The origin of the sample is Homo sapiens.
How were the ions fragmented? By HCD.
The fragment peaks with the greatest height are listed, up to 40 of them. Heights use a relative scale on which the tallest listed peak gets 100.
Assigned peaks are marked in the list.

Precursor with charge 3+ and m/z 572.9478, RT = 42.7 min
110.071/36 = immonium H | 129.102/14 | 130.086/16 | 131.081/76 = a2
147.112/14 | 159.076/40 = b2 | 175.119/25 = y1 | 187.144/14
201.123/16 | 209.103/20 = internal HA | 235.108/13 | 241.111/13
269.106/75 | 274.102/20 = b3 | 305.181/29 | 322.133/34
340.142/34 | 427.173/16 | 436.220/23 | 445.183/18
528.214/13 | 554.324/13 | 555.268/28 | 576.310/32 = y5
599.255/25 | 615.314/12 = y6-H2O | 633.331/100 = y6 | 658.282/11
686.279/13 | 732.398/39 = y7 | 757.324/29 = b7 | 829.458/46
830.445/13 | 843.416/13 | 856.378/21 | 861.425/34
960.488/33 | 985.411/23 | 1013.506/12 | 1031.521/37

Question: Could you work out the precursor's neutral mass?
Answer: A neutral mass of 1715.822 Da follows from (m/z − 1.00728) × 3.

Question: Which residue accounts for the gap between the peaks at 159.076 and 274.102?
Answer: Subtraction gives 115.026, which matches the residue mass of aspartate (D) (115.027).

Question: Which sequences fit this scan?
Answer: SADFQHAVEVGSTNVR
Match confidence: very strong, 99%

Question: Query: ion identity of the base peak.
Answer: The peak at m/z 633.331 comes from y6, that is, the last 6 residues (GSTNVR), charge 1+.